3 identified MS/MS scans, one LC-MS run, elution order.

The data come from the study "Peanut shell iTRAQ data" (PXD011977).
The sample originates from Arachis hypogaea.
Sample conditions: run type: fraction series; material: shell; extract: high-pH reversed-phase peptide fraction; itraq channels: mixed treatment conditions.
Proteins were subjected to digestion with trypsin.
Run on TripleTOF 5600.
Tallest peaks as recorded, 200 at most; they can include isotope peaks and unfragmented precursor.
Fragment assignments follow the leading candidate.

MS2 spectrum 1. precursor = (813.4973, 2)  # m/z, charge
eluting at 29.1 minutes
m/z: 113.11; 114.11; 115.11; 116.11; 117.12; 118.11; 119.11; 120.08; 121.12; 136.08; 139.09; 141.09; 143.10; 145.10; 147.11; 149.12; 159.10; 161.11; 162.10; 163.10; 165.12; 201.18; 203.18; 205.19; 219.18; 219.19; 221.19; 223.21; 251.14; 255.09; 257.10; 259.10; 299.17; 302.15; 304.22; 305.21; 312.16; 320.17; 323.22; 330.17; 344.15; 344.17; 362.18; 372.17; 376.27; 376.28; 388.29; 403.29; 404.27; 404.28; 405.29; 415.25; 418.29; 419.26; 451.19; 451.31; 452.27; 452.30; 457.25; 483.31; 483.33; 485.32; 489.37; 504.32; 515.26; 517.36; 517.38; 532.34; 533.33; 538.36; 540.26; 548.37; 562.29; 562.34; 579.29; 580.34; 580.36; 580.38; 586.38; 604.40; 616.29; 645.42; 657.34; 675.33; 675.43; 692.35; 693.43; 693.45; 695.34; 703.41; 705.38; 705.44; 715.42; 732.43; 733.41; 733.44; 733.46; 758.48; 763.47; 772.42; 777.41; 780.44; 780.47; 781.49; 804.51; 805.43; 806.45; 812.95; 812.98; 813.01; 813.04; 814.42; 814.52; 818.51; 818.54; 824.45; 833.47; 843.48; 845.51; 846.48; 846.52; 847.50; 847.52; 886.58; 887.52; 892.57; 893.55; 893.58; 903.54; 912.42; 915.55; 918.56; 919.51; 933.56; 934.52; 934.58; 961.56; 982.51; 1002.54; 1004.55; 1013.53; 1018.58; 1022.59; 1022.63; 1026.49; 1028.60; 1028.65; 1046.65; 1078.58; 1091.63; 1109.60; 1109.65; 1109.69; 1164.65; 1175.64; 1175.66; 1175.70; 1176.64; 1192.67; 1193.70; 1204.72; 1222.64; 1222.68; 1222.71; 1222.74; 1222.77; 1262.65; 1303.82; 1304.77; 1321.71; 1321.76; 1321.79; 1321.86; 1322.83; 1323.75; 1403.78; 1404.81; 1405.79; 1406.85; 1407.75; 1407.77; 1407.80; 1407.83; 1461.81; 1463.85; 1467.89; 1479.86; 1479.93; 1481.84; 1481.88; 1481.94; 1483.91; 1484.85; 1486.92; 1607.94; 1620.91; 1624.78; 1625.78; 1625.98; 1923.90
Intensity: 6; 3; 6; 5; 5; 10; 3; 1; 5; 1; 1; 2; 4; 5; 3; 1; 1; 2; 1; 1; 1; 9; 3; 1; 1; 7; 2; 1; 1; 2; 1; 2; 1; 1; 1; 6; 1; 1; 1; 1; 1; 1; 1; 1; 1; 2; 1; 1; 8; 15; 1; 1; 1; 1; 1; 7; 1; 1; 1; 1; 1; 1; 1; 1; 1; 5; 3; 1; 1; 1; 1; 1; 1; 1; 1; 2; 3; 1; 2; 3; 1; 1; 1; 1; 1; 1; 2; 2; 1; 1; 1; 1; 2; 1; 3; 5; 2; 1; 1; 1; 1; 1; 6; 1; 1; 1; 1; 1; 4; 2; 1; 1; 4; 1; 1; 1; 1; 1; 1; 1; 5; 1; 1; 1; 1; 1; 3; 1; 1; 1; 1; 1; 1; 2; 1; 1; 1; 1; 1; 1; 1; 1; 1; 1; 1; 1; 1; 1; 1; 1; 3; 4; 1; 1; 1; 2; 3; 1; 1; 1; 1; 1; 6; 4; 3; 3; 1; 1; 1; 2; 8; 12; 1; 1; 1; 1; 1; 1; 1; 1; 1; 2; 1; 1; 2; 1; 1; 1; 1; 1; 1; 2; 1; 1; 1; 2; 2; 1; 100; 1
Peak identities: precursor+ = 1625.98, b1+ = 404.28, reporter ion = 118.11, y1+ = 451.31, y4+ = 780.47, tag ion = 305.21, reporter ion = 115.11, reporter ion = 113.11, b2+ = 517.36, reporter ion = 121.12, reporter ion = 116.11, b4+ = 733.44, b5+ = 846.52, reporter ion = 117.12, y8+ = 1222.71, y7+ = 1109.65, reporter ion = 114.11, reporter ion = 119.11, y5+ = 893.55, y2+ = 580.36, b3+ = 604.40, b4-H2O+ = 715.42, b6+ = 933.56, a1+ = 376.28, b8+ = 1175.66, b3-H2O+ = 586.38, y3+ = 693.45, b6-H2O+ = 915.55, internal LSE = 330.17, y6+ = 1022.59, a2+ = 489.37, b7-H2O+ = 1028.65, b7+ = 1046.65, a4+ = 705.44, y2-H2O+ = 562.34, y7-H2O+ = 1091.63, b5+ 13C = 847.52, y8-H2O+ = 1204.72, y3-H2O+ = 675.43
First choice: [+304.2054]-VLSEISLEK[+304.2054]
Confidence: almost certain
Other possibilities: none

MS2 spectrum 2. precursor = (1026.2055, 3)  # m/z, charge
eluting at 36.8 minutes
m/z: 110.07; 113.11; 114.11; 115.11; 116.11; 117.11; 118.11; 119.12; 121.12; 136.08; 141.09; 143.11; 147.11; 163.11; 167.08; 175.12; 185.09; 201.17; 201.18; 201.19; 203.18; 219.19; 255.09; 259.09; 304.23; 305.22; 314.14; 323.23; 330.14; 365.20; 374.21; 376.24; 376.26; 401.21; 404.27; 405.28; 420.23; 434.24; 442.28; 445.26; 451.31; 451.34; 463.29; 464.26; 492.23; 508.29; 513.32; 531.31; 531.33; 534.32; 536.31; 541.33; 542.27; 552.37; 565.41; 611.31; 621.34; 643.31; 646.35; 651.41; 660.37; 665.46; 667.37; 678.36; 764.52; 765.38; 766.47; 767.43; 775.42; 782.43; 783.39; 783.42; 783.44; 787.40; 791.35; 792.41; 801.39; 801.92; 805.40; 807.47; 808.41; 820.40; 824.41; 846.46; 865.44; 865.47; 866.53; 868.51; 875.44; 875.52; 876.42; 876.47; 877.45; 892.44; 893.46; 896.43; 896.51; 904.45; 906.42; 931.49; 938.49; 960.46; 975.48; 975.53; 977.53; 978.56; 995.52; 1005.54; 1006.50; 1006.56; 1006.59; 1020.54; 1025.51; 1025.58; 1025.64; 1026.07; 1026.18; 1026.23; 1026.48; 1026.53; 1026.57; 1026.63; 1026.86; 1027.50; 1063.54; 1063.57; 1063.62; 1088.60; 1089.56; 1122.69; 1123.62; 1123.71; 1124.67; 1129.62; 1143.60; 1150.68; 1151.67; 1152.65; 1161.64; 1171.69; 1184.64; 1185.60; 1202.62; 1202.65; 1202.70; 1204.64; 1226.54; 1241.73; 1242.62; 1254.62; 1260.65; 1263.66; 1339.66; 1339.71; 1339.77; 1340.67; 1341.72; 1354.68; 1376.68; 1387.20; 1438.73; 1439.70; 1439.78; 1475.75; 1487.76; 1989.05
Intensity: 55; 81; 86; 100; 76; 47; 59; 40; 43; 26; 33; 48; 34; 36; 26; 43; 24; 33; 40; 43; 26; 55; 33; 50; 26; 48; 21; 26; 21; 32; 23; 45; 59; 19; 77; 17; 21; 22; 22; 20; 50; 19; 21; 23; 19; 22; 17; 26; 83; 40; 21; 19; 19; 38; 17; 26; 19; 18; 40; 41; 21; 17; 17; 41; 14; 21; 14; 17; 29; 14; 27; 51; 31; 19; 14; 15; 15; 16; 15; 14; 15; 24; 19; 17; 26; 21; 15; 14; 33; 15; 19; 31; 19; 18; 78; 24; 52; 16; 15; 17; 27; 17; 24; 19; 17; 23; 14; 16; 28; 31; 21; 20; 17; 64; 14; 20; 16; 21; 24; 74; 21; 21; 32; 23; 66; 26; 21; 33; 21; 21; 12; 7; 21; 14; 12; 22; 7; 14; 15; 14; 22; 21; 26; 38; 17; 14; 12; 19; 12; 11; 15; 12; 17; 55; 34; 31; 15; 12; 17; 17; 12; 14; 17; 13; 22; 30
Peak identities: reporter ion = 115.11, reporter ion = 114.11, y5+ = 531.33, reporter ion = 113.11, b7+ = 893.46, reporter ion = 116.11, reporter ion = 118.11, b1+ = 376.26, y12+ = 1339.71, Imm-H = 110.07, tag ion = 305.22, reporter ion = 117.11, y1+ = 175.12, reporter ion = 121.12, b5+ = 678.36, b3+ = 534.32, reporter ion = 119.12, y6+ = 646.35, y11+ = 1202.65, b7-H2O+ = 875.44, y10+ = 1088.60, b8+ = 1006.56, b17+ = 1989.05, Imm-Y = 136.08, b9+ = 1063.57, a8+ = 978.56, y11-H2O+ = 1184.64, b2+ = 463.29, a7+ = 865.47, b5-H2O+ = 660.37, y11-NH3+ = 1185.60, precursor-NH3+++ = 1020.54, y9+ = 975.53, y5-H2O+ = 513.32, b12+ = 1376.68, y14-H2O++ = 792.41, b13+ = 1475.75, b10-NH3+ = 1143.60, y24-NH3++ = 1263.66
First choice: [+304.2054]-ASASGSQLGPSEVYVHNLVTEDGLVSR
Confidence: almost certain
Other possibilities: none

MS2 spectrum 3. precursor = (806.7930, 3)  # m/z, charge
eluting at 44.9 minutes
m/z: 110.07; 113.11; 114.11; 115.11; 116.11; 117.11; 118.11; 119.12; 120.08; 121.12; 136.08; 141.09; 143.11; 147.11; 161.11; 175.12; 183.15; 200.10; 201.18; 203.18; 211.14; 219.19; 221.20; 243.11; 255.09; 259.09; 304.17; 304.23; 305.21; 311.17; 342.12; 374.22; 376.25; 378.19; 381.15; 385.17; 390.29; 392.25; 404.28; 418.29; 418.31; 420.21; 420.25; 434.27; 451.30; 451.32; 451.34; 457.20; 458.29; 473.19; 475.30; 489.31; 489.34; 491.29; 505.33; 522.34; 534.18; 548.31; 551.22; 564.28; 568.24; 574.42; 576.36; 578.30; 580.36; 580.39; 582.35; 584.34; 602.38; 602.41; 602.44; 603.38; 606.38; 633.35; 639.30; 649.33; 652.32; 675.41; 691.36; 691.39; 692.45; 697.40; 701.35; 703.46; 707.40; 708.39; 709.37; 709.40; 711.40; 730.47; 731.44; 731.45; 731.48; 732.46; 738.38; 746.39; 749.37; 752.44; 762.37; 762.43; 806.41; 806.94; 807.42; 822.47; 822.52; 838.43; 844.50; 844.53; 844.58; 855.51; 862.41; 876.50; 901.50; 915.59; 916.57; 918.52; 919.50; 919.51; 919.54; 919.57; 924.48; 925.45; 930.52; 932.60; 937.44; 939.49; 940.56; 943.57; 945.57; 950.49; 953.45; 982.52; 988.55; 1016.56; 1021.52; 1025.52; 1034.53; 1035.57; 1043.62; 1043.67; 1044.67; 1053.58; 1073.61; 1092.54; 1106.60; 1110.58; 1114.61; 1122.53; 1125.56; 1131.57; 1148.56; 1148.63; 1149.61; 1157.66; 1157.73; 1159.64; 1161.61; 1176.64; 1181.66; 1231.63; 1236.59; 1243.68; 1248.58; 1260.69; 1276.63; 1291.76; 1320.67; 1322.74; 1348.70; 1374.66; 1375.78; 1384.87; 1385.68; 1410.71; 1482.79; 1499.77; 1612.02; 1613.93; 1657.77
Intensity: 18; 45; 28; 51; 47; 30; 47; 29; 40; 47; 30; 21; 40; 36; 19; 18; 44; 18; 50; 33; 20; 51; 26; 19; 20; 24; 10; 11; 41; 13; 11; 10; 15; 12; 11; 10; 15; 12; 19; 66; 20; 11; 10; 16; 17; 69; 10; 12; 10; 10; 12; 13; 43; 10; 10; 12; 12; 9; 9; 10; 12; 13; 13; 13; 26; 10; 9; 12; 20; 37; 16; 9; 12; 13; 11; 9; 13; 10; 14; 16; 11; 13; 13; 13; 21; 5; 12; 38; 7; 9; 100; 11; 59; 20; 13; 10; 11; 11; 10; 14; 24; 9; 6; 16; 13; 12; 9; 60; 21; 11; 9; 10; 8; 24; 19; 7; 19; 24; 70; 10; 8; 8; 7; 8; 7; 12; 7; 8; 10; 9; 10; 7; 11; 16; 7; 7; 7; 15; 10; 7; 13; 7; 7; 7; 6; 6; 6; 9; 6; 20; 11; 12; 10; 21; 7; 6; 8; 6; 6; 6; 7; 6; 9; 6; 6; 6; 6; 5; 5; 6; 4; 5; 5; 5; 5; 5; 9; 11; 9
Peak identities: y5+ = 919.54, y1+ = 451.32, b1+ = 418.29, b5+ = 844.53, reporter ion = 115.11, reporter ion = 121.12, reporter ion = 116.11, reporter ion = 118.11, reporter ion = 113.11, b2+ = 489.34, tag ion = 305.21, y3+ = 709.40, b3+ = 602.41, reporter ion = 117.11, reporter ion = 119.12, reporter ion = 114.11, y2+ = 580.36, b6+ = 915.59, b8+ = 1157.66, y7-NH3+ = 1131.57, y3-H2O+ = 691.39, y6-H2O+ = 1016.56, y4+ = 822.47, a1+ = 390.29, a4+ = 703.46, a3+ = 574.42, y7+ = 1148.63, b4+ = 731.45, b7+ = 1043.62, y8-H2O+ = 1243.68, b11-NH3+ = 1482.79
First choice: [+304.2054]-IALELAQNLNDPIEEK[+304.2054]
Confidence: almost certain
Other possibilities: none